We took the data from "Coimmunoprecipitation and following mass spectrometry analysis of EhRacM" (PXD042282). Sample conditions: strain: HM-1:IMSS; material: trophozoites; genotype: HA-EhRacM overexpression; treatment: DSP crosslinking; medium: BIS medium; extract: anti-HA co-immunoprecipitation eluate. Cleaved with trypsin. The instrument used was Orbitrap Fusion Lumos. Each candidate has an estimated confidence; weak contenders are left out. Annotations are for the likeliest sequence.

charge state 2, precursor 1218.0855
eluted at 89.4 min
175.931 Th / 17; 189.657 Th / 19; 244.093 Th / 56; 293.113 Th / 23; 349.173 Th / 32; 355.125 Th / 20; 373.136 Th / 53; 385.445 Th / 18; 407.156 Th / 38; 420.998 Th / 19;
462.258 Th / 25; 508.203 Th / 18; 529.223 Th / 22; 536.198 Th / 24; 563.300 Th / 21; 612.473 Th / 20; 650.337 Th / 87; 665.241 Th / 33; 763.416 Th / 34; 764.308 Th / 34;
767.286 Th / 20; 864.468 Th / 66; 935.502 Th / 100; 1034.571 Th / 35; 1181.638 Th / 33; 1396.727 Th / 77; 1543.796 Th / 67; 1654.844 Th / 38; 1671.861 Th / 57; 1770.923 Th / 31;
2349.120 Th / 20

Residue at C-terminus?
Lysine [K].

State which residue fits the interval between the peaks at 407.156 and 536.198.
Subtraction gives 129.042, which matches the residue mass of glutamate (E) (129.043).

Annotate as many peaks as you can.
349.173 y3 +SDK, 462.258 y4 +L, 563.300 y5 +T, 650.337 y6 +S, 763.416 y7 +L, 864.468 y8 +T, 935.502 y9 +A, 1034.571 y10 +V, 1181.638 y11 +F, 1396.727 y13 +SQ, 1543.796 y14 +F, 1671.861 y15 +Q, 1770.923 y16 +V, 293.113 b2 +YE, 407.156 b3 +N, 536.198 b4 +E, 665.241 b5 +E, 764.308 b6 +V, 1654.844 y15-17, 508.203 a4, 244.093 internal EN, 355.125 internal ENE-18, 373.136 internal ENE

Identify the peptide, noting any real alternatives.
1. YENEEVQFSQFVATLSTLSDK	99%